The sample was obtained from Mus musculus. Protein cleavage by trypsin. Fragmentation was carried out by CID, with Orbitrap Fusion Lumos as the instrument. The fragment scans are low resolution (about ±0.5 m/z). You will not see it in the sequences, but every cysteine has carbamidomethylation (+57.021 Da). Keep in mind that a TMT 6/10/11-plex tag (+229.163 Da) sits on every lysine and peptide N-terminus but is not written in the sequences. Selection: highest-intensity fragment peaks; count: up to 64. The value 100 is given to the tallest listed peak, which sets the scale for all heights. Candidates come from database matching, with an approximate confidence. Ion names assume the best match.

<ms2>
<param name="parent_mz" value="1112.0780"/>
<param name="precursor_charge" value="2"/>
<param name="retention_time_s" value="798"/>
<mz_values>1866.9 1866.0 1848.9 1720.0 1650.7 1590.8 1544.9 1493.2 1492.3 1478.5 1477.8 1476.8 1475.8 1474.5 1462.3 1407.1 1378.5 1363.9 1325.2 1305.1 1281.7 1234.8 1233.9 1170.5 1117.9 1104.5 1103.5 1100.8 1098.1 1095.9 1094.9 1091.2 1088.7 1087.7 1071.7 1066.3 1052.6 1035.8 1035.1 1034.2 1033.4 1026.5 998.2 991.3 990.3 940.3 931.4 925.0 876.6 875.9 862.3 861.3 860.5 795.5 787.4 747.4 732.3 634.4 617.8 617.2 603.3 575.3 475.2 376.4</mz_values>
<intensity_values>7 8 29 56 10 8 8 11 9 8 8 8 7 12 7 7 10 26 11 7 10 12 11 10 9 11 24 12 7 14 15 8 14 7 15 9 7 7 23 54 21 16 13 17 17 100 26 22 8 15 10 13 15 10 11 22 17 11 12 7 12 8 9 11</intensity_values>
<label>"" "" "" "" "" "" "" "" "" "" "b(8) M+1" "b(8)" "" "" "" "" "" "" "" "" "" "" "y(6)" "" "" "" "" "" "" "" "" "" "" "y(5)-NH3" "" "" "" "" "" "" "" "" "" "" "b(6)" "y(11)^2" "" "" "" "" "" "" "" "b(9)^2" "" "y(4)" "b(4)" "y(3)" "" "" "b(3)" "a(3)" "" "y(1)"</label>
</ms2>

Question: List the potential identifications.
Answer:
#1 DEEEEEEKLEEK (0.99)